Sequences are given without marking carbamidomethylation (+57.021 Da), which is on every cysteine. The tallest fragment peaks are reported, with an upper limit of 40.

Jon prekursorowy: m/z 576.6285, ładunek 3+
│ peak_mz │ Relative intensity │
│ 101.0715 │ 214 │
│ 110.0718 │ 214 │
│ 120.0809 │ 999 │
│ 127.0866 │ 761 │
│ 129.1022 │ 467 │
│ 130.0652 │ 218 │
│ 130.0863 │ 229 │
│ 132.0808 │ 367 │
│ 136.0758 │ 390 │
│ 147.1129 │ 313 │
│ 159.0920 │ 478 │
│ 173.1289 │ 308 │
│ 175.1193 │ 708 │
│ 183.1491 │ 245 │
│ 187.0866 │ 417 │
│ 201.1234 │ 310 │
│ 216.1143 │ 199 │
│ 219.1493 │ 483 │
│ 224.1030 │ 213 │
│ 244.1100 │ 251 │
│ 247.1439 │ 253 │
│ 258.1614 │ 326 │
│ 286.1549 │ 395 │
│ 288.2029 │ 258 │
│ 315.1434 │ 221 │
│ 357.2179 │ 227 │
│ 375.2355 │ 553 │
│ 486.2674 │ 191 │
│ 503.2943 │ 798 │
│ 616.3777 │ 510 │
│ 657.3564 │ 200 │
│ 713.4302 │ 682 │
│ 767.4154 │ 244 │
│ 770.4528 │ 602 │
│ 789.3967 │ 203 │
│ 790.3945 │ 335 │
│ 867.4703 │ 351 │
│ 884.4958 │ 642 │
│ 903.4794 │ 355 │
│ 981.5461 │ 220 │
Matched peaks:
  503.2943 y4
  175.1193 y1
  713.4302 y6
  884.4958 y8
  770.4528 y7
  375.2355 y3
  616.3777 y5
  159.0920 imm(W)
  286.1549 b2
  867.4703 y8-NH3
  258.1614 a2
  201.1234 internal SI
  173.1289 internal SI-CO
  288.2029 y2
  357.2179 y6++
  315.1434 internal WQ
  101.0715 imm(Q)
  486.2674 y4-NH3
Best candidate: VWQDDSINGPLQSLR
Chance of being right: 99%
Modifications: none
Formula: C75H118N22O25
Calculated mass: 1726.8638 Da
Matched intensity: 51%
Cleavages seen: 9 of 14
Protein match: SUN domain-containing protein 5 (SUN5, Q8TC36)
Position in protein: 128-142
Precursor neutral mass: 1726.864 Da

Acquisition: Origin (species): Homo sapiens. Recorded for this sample: material: ejaculated spermatozoa. Digestion: trypsin. Fragmentation by HCD.